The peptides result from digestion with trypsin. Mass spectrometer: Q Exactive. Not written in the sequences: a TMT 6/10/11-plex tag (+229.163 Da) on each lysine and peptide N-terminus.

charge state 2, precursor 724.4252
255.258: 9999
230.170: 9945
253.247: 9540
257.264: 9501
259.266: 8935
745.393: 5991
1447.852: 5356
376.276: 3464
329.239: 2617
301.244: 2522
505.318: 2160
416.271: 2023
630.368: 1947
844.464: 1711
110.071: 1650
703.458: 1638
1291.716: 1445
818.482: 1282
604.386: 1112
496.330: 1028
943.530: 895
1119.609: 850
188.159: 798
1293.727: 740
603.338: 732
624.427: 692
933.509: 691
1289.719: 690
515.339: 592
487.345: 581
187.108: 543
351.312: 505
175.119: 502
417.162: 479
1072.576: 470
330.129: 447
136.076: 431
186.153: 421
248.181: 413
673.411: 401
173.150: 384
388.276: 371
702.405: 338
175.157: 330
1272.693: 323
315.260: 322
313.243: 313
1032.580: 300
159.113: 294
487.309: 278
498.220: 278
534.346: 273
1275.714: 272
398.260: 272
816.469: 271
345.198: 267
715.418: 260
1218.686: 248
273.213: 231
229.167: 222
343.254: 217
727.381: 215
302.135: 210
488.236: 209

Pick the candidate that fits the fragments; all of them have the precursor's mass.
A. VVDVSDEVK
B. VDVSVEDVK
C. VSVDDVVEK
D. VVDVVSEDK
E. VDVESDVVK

Candidate C. b and y ions that find a matching peak: 6 for A, 6 for B, 16 for C, 4 for D and 4 for E.

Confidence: 0.99
Explained peaks: 230.170: tag ion, 301.244: a1, 302.135: SVD internal, 329.239: b1, 330.129: VDD internal, 376.276: y1, 388.276: a2, 398.260: b2-H2O, 416.271: b2, 417.162: SVDD internal, 487.309: y2-H2O, 487.345: a3, 505.318: y2, 515.339: b3, 604.386: y3, 630.368: b4, 703.458: y4, 715.418: precursor-H2O²⁺, 727.381: b5-H2O, 745.393: b5, 816.469: a6, 818.482: y5, 844.464: b6, 933.509: y6, 943.530: b7, 1032.580: y7, 1072.576: b8, 1119.609: y8